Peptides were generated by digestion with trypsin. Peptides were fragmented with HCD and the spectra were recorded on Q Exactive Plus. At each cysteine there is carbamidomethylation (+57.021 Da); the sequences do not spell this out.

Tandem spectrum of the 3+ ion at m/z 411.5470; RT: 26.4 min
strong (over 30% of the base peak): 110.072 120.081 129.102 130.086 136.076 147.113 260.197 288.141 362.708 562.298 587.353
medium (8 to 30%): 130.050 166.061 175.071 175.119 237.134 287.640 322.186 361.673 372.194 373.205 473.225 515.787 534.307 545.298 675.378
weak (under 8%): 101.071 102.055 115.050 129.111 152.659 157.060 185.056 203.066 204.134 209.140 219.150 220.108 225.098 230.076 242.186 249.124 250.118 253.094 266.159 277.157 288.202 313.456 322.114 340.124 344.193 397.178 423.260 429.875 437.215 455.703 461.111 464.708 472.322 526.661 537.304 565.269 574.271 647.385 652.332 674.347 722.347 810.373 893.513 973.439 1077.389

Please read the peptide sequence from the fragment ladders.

With m/z 411.5470 and charge 3+, the precursor has a neutral mass of 1231.619 Da.

In the y series, reading runs from the C-terminus and begins at water plus a proton (19.018):
y1 147.113: +128.095 = K
y2 260.197: +113.084 = L/I
y3 423.260: +163.063 = Y
y4 537.304: +114.044 = N
y5 652.332: +115.028 = D
y7 893.513: +241.181 = a gap that could be K + L/I
From the last y ion up to MH+: 339.11 = a stretch that the mass alone does not identify

b series, N-terminal end first, starting from the mass of a proton (1.007):
b2 203.066: +202.059 = a gap that could be A + M, or D + S
b3 340.124: +137.058 = H
b 810.373: +470.249 = a stretch that the mass alone does not identify
b 973.439: +163.066 = Y
Delta mass, final b ion to full peptide (MH+ minus water): 241.18 = a gap that could be K + L/I

Partial sequence: [202.059 Da]H[241.181 Da]DNYLK. Each L may be isoleucine.

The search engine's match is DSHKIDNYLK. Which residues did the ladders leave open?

- DS: calculated 202.059, observed 202.059
- KI: calculated 241.179, observed 241.181
Calculated mass 1231.620 Da; observed 1231.619 Da.

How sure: 99%
Fragment matches:
ion	m/z
imm H	110.072
y1-H2O	129.102
y1-NH3	130.086
imm Y	136.076
y1	147.113
a2	175.071
b2-H2O	185.056
b2	203.066
y2-H2O	242.186
y2	260.197
b3-H2O	322.114
b3	340.124
y8^3+	344.193
y9^3+	373.205
b7-NH3^2+	397.178
y3	423.260
y8^2+	515.787
y4	537.304
y5	652.332
b7	810.373
y7	893.513
b8	973.439